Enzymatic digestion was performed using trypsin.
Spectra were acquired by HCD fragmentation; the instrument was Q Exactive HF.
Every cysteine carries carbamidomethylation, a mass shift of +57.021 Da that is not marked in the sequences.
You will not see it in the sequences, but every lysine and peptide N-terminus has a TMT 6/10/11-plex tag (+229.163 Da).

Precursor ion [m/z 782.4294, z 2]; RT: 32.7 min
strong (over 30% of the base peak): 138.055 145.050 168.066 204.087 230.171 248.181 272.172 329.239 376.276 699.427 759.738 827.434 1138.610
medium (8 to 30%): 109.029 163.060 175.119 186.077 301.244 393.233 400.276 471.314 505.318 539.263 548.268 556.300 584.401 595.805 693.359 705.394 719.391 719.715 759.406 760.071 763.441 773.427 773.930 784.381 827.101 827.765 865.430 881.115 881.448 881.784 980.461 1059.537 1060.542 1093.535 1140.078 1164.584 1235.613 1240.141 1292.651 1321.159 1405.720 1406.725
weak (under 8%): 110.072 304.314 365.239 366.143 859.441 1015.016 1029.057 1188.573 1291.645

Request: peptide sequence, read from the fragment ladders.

Precursor at m/z 782.4294 and 2+, hence neutral mass 1562.844 Da.

y ions read from the C-terminal end; the starting point is water plus a proton (19.018):
y1 376.276: +357.258 = K(+229.16)
y2 505.318: +129.042 = E
y4 705.394: +200.076 = a gap that fits A + E (order open)
y5 865.430: +160.036 = C(+57.02)
y6 980.461: +115.031 = D
y7 1093.535: +113.074 = L/I
y8 1164.584: +71.049 = A
y9 1235.613: +71.029 = A
Last y -> MH+ (whole peptide): 328.24 = V with the terminal +229.16

b ladder, read from the N-terminal end, beginning with a proton (1.007):
b1 329.239: +328.232 = V with the terminal +229.16
b2 400.276: +71.037 = A
b3 471.314: +71.038 = A
b4 584.401: +113.087 = L/I
b5 699.427: +115.026 = D
b6 859.441: +160.014 = C(+57.02)
b8 1059.537: +200.096 = a gap that fits A + E (order open)
b9 1188.573: +129.036 = E
MH+ - H2O - last b ion: 357.27 = K(+229.16)

Combined: VAALDC[200.096 Da]EK. These steps give only the mass of each gap. Leu and Ile weigh the same, so both are written L.

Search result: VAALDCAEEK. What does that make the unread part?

Gap 200.096 -> AE (200.080)
The whole peptide comes to 1562.838 Da, against 1562.844 measured.

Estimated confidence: high, 99%
Identified fragments: y1 +K 376.276 | y2 +E 505.318 | y4 +AE 705.394 | y5 +C 865.430 | y6 +D 980.461 | y7 +L 1093.535 | y8 +A 1164.584 | y9 +A 1235.613 | b1 +V 329.239 | b2 +A 400.276 | b3 +A 471.314 | b4 +L 584.401 | b5 +D 699.427 | b6 +C 859.441 | b8 +AE 1059.537 | b9 +E 1188.573 | a1 301.244 | precursor-H2O(2+) 773.427 | tag ion 230.171 | precursor-H2O(2+) 13C 773.930 | b8 13C 1060.542